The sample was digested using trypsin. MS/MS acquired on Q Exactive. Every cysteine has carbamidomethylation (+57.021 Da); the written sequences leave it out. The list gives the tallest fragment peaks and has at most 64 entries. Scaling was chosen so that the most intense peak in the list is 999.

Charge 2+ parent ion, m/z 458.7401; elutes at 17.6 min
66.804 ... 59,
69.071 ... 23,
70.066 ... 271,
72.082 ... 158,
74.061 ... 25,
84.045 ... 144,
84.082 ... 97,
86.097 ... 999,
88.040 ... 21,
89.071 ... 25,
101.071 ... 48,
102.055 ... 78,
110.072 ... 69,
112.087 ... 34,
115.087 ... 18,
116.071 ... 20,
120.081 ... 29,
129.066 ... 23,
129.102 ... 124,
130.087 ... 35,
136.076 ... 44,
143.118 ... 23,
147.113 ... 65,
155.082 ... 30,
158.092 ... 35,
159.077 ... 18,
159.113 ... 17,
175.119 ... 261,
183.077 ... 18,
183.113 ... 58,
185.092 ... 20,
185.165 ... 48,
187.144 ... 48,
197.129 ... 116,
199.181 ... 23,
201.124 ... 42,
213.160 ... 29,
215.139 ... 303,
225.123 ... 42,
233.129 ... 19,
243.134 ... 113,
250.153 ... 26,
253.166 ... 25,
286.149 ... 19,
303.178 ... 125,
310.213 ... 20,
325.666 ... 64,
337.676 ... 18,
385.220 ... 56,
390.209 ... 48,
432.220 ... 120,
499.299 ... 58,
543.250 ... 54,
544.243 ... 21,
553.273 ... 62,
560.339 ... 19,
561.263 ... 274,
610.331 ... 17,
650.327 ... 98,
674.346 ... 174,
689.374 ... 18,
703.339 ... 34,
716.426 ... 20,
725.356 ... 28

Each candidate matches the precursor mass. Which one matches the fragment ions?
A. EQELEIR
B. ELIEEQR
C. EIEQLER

Selected: B, ELIEEQR. Matched b and y fragment ions: 1 for A, 7 for B and 4 for C.

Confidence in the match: secure
Annotation:
84.045  Imm-E-H2O
86.097  Imm-L/I
101.071  Imm-Q
102.055  a1
112.087  Imm-R-NH3
158.092  y1-NH3
175.119  y1
215.139  a2
225.123  b2-H2O
243.134  b2
286.149  y2-NH3
303.178  y2
337.676  y5++
432.220  y3
543.250  y4-H2O
561.263  y4
674.346  y5
Likely co-fragmented peptide: LRDPQDPYNTR [z=3] - b3 385.220, y3 390.209, y4 553.273, b5 610.331, y5 650.327, b6 725.356